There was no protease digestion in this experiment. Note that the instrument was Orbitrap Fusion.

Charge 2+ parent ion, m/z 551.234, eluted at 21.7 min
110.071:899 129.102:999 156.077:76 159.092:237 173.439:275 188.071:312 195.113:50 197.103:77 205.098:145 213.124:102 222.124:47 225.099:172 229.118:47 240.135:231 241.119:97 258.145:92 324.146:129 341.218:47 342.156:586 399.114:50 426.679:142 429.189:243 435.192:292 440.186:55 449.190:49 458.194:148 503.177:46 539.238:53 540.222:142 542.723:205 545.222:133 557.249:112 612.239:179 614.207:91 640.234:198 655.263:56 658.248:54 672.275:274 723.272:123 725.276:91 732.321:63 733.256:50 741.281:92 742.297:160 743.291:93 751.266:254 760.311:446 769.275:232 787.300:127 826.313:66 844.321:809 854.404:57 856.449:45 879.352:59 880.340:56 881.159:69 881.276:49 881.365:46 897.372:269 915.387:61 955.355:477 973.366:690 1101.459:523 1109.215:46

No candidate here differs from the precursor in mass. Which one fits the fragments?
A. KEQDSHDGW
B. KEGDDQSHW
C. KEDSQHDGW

Choice B, KEGDDQSHW. Matching b and y ions: 6 for A, 13 for B and 6 for C.

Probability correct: 99%
Assignments: 110.071 -> immonium H, 844.321 -> y7, 973.366 -> y8, 342.156 -> y2, 1101.459 -> prec, 955.355 -> y8-H2O, 760.311 -> b7, 672.275 -> y5, 897.372 -> b8, 429.189 -> y3, 159.092 -> immonium W, 240.135 -> b2-H2O, 542.723 -> prec-NH3²⁺, 225.099 -> internal-SH, 742.297 -> b7-H2O, 205.098 -> y1, 540.222 -> y4-NH3, 545.222 -> b5, 324.146 -> y2-H2O, 787.300 -> y6, 557.249 -> y4, 241.119 -> b2-NH3, 743.291 -> b7-NH3, 258.145 -> b2, 197.103 -> internal-SH-CO, 826.313 -> y7-H2O, 732.321 -> a7, 880.340 -> b8-NH3, 440.186 -> b8-H2O²⁺, 539.238 -> y4-H2O, 449.190 -> b8²⁺